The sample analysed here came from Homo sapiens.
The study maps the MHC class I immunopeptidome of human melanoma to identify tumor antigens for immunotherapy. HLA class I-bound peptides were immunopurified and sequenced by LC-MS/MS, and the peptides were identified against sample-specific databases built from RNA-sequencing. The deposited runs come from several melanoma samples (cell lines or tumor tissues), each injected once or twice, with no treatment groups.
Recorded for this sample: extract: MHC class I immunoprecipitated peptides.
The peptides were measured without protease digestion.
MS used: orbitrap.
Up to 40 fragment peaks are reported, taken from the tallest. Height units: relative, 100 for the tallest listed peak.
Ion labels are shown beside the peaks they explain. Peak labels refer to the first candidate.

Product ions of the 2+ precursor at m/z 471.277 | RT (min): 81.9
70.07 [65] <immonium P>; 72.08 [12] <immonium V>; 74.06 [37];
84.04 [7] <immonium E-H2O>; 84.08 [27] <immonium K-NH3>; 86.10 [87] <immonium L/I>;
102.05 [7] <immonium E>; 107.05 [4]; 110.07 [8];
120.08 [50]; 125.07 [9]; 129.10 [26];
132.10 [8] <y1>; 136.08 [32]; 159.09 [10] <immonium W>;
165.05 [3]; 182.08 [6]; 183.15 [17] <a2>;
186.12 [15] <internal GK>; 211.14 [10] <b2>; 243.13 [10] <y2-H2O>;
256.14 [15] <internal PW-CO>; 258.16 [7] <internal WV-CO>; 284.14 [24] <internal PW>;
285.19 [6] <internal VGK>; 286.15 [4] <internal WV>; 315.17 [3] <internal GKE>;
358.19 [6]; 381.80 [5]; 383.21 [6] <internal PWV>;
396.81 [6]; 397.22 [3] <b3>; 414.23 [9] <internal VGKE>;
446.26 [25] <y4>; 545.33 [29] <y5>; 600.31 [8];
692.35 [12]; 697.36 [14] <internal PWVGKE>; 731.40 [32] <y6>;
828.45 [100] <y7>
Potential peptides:
  LPWVGKEL | very high, 99%
Backbone bonds with an ion: 5 of 7
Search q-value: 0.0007
Protein: Nuclear cap-binding protein subunit 1 (NCBP1, Q09161)
Observed mass: 940.539 Da
Order not shown by the fragments: G5-E7